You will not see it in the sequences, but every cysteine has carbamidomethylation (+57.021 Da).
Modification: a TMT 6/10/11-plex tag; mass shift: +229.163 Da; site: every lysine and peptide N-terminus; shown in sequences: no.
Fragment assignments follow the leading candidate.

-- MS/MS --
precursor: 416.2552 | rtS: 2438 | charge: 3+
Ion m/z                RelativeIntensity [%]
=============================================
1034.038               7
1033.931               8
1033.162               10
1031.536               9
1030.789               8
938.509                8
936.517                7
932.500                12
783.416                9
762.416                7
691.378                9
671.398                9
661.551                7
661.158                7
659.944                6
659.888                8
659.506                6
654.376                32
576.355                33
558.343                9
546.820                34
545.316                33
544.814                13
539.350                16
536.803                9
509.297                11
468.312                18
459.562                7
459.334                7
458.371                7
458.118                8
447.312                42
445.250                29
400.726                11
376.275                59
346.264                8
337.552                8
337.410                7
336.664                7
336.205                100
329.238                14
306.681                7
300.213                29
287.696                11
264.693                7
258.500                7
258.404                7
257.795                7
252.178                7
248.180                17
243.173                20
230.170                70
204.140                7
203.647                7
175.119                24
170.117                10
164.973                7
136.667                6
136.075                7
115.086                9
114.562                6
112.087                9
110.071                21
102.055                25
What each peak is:
y1: 376.275
y2: 447.312
y3: 576.355
y4: 691.378
y5: 762.416
b1: 329.238
b2++: 243.173
b4: 671.398
b4++: 336.205
b5++: 400.726
y3-H2O: 558.343
b2-NH3: 468.312
b3-NH3: 539.350
b4-NH3: 654.376
b5-NH3: 783.416
imm(E): 102.055
imm(R-NH3): 112.087
whole tag: 230.170
Plausible peptides:
  VRADEAK	99%
Elemental formula: C48[13C]8H97N13[15N]2O16 | Precursor error: -0.7 ppm | Bonds covered: 6 of 6 | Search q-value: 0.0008 | Taxon: Mus musculus | Order taken from the database: none

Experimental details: The sample originates from Mus musculus. Recorded for this sample: material: primary lung fibroblasts; tmt channels: control, hypoosmotic, hyperosmotic, low temperature, high temperature (duplicates) mixed in one run. Enzyme used for proteolysis: trypsin. These are HCD spectra acquired on Q Exactive.